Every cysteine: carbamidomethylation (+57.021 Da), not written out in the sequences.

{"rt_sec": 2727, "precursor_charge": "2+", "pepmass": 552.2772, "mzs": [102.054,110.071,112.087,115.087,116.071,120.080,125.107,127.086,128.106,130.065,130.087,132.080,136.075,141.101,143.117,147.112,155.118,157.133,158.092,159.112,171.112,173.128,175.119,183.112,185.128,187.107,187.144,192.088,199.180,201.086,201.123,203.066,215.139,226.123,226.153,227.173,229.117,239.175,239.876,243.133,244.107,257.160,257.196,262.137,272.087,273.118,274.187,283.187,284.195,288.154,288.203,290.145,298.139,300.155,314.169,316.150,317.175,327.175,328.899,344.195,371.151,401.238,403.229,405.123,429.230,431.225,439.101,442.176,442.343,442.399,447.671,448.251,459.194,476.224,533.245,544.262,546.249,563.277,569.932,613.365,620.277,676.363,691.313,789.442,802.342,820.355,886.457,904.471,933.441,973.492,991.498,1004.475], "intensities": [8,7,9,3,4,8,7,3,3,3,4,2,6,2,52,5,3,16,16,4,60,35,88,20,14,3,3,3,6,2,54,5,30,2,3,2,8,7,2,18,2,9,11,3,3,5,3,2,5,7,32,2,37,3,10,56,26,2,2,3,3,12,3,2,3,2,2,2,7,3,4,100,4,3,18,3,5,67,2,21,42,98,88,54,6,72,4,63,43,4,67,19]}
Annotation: 175.12 -> y1 +R, 290.15 -> y2 +D, 476.22 -> y3 +W, 533.25 -> y4 +G, 620.28 -> y5 +S, 691.31 -> y6 +A, 820.36 -> y7 +E, 933.44 -> y8 +L, 1004.48 -> y9 +A, 171.11 -> b2 +VA, 284.20 -> b3 +L, 158.09 -> y1-NH3, 273.12 -> y2-NH3, 459.19 -> y3-NH3, 802.34 -> y7-H2O, 143.12 -> a2, 314.17 -> int. ALE, 102.05 -> imm E, 112.09 -> imm R-NH3
Likeliest peptide: VALEASGWDR, probability 99%
PTMs: none
Molecular formula: C48H74N14O16
Share of listed intensity explained: 35%
Source protein: L-lactate dehydrogenase (ldh, A0AA87NS88)
Protein positions: 130-139
Apparently also in the isolation window: LSDIIDSSVR/2 at m/z 552.80, with 201.12 -> b2, 274.19 -> y2, 316.15 -> b3, 429.23 -> b4, 448.25 -> y4, 563.28 -> y5, 676.36 -> y6, 789.44 -> y7, 904.47 -> y8, 991.50 -> y9

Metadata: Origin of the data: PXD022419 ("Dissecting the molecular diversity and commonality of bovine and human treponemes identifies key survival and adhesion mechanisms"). The sample: material: cell pellet. The proteins underwent trypsin digestion. Instrument | Q Exactive.